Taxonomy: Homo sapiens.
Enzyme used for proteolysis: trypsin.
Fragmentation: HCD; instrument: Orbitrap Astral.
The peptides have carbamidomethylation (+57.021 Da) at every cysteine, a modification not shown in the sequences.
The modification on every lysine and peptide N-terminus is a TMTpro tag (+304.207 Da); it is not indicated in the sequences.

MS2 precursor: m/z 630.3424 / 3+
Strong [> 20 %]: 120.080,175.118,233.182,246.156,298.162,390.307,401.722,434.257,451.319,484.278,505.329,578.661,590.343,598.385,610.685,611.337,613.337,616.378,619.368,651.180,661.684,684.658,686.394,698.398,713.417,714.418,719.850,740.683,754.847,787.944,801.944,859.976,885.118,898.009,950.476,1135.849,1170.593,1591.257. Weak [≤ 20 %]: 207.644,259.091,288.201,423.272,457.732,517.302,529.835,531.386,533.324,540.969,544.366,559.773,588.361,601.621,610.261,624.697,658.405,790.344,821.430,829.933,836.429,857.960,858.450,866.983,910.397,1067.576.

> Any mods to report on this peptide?
Nope.

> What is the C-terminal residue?
K = lysine.

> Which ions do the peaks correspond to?
451.319 is y1; 598.385 is y2; 713.417 is y3; 434.257 is b1; 533.324 is b2; 590.343 is b3; 505.329 is a2; 120.080 is imm(F)

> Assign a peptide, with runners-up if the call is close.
{"EVGTEENLDFK": "99%"}

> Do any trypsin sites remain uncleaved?
None.